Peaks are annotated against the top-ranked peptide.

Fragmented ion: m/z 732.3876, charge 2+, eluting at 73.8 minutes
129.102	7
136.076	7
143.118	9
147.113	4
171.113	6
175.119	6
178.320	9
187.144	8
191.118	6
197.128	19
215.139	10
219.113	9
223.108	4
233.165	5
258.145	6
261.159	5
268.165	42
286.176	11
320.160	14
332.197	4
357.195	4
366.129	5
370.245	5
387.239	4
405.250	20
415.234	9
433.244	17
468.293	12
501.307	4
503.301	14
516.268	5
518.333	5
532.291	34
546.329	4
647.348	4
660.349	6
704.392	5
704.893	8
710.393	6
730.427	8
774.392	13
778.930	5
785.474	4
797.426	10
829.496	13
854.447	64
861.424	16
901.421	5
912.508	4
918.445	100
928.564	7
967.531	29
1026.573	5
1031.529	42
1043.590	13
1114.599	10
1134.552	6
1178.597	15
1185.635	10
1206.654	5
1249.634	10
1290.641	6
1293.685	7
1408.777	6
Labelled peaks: 175.119 is y1 | 532.291 is y4 | 660.349 is y5 | 774.392 is y6 | 861.424 is y7 | 918.445 is y8 | 1031.529 is y9 | 516.268 is y9(2+) | 1178.597 is y10 | 1249.634 is y11 | 215.139 is b2 | 286.176 is b3 | 433.244 is b4 | 546.329 is b5 | 468.293 is y4-CH4SO | 710.393 is y6-CH4SO | 797.426 is y7-CH4SO | 854.447 is y8-CH4SO | 901.421 is y8-NH3 | 967.531 is y9-CH4SO | 1114.599 is y10-CH4SO | 1185.635 is y11-CH4SO | 197.128 is b2-H2O | 268.165 is b3-H2O | 415.234 is b4-H2O | 187.144 is a2 | 405.250 is a4 | 518.333 is a5 | 143.118 is internal LG-CO | 171.113 is internal LG | 191.118 is internal AF-CO | 219.113 is internal AF | 233.165 is internal FL-CO | 258.145 is internal LGS | 261.159 is internal FL | 320.160 is internal TAF | 332.197 is internal AFL
Sequence: LTAFLGSNQPLM[+15.9949]R, probability 0.99
Mods: oxidation on M12; Calculated monoisotopic mass: 1462.7602 Da; Bonds covered: 9 of 12; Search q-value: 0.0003

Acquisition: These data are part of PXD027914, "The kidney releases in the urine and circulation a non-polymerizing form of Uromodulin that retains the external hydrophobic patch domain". The sample: organism: Homo sapiens; method: Orbitrap Fusion Lumos, trypsin digest, EThcD. Digest: trypsin. Precursor fragmentation: HCD.